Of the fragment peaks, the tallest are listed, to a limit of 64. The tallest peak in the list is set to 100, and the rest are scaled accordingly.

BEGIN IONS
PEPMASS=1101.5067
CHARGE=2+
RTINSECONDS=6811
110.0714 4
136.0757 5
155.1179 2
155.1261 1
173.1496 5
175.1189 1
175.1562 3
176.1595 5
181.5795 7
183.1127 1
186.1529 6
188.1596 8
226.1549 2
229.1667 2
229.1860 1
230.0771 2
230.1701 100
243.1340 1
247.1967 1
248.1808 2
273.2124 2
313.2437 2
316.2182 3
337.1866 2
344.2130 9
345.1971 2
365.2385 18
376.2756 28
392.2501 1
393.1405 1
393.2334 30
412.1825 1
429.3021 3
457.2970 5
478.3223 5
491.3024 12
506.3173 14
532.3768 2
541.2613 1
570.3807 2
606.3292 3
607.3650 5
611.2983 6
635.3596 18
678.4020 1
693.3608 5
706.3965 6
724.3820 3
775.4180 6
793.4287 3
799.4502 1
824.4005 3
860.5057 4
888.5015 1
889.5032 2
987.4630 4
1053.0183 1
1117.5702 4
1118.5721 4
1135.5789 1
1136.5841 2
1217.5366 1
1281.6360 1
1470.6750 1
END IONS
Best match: [+229.1629]-YLEASINDY[+79.9663]MSDDK[+229.1629]
P(correct): 55%
Lower-ranked matches: [+229.1629]-YLEAS[+79.9663]INDYMSDDK[+229.1629] (prob. 40%)
Localization is not certain.
Organism: Plasmodium falciparum
Ion assignments under the best match: {"imm. Y": 136.0757, "internal-ND": 230.0771, "tag ion": 230.1701, "internal-LE": 243.1340, "a1": 365.2385, "y1": 376.2756, "b1": 393.2334, "a2": 478.3223, "y2": 491.3024, "b2": 506.3173, "y3": 606.3292, "a3": 607.3650, "b3": 635.3596, "a4": 678.4020, "y4": 693.3608, "b4": 706.3965, "b5-H2O": 775.4180, "b5": 793.4287, "y5": 824.4005, "b6-H2O": 888.5015, "b8-H2O": 1117.5702, "b8-H2O iso1": 1118.5721, "b8": 1135.5789, "b8 iso1": 1136.5841}

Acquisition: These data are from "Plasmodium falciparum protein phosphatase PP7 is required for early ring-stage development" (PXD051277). The sample was prepared from Plasmodium falciparum 3D7. The protease used was trypsin. MS/MS on Orbitrap Eclipse, fragmentation by HCD.